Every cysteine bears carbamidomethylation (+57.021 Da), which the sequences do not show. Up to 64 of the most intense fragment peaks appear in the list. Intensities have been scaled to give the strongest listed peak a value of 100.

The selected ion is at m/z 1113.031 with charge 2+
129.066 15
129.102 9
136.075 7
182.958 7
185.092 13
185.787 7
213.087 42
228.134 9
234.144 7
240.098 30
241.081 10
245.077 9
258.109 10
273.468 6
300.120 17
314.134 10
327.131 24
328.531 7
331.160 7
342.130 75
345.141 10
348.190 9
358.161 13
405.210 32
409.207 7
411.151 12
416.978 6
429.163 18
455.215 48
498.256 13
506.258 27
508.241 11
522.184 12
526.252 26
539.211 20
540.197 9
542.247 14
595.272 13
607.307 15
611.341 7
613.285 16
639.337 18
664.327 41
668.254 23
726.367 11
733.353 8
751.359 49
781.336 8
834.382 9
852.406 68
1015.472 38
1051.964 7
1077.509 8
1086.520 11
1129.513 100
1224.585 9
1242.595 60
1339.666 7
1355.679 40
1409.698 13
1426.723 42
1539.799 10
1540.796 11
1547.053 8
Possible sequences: {"EQSPDELALINYTSGTTGNSK": "99%"}
Formula: C93H149N25O38 | Intensity explained: 84% | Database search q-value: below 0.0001 | Precursor neutral mass: 2224.047 Da | Stretches of unproven order: E1-Q2, P4-E6, S20-K21
What each peak is:
129.066 15 n/a
129.102 9 y1-18
136.075 7 imm Y
182.958 7 n/a
185.092 13 SP internal
185.787 7 n/a
213.087 42 PD internal
228.134 9 IN internal
234.144 7 y2
240.098 30 b2-18
241.081 10 b2-17
245.077 9 DE internal
258.109 10 b2
273.468 6 n/a
300.120 17 SPD internal
314.134 10 n/a
327.131 24 b3-18
328.531 7 n/a
331.160 7 y3-17
342.130 75 PDE internal
345.141 10 b3
348.190 9 y3
358.161 13 DEL internal
405.210 32 y4
409.207 7 n/a
411.151 12 n/a
416.978 6 n/a
429.163 18 SPDE internal
455.215 48 PDEL internal
498.256 13 n/a
506.258 27 y5
508.241 11 y10^2
522.184 12 n/a
526.252 26 PDELA internal
539.211 20 b5-18
540.197 9 b5-17
542.247 14 n/a
595.272 13 n/a
607.307 15 y6
611.341 7 n/a
613.285 16 y12-17^2
639.337 18 PDELAL internal
664.327 41 y7
668.254 23 b6-18
726.367 11 n/a
733.353 8 y8-18
751.359 49 y8
781.336 8 b7-18
834.382 9 n/a
852.406 68 y9
1015.472 38 y10
1051.964 7 n/a
1077.509 8 n/a
1086.520 11 n/a
1129.513 100 y11
1224.585 9 y12-18
1242.595 60 y12
1339.666 7 n/a
1355.679 40 y13
1409.698 13 y14-17
1426.723 42 y14
1539.799 10 y15
1540.796 11 y15+i
1547.053 8 n/a

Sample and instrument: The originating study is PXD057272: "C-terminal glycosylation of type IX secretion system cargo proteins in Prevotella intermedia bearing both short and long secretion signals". Source species: Prevotella intermedia ATCC 25611 = DSM 20706. The sample: strain: ATCC 25611; medium: brain-heart infusion and tryptic soy broth with hemin, vitamin K and cysteine; time: 24 h growth. Digestion was done with trypsin. The instrument used was Orbitrap Fusion Lumos.